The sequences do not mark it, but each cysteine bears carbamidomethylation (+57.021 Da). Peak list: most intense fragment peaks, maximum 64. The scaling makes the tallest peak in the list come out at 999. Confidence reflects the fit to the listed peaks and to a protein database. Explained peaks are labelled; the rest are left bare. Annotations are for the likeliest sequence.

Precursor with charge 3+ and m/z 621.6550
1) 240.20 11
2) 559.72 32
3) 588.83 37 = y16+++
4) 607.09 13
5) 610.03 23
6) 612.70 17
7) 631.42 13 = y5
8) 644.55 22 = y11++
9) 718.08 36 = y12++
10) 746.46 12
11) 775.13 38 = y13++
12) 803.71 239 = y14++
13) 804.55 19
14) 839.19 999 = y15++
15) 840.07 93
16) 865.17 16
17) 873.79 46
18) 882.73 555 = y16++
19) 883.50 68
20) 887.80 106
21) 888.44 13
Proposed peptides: {"VSAGNFEEVAIDNEKLK": "99%"}
Formula: C81H131N21O29
Share of listed intensity explained: 81%
Bonds covered: 7 of 16
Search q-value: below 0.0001
Protein match: Phage repressor (NWMN_1812, A0A0H3K9C9)
Observed mass: 1861.943 Da
Residues the ladder does not order: E7-D12, N13-K17

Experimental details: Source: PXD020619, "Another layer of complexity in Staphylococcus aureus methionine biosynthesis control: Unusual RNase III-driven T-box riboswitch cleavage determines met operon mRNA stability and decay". The sample was taken from Staphylococcus aureus subsp. aureus str. Newman. The sample: strain: Newman; material: cells; medium: chemically defined medium without methionine; treatment: methionine addition after methionine deprivation; dose: 10 mM methionine; time: 240 min after methionine addition; method: Orbitrap Elite, label-free. Proteins were proteolysed with trypsin. Fragmentation by CID. Fragment masses are of low resolution, good to about 0.5 m/z.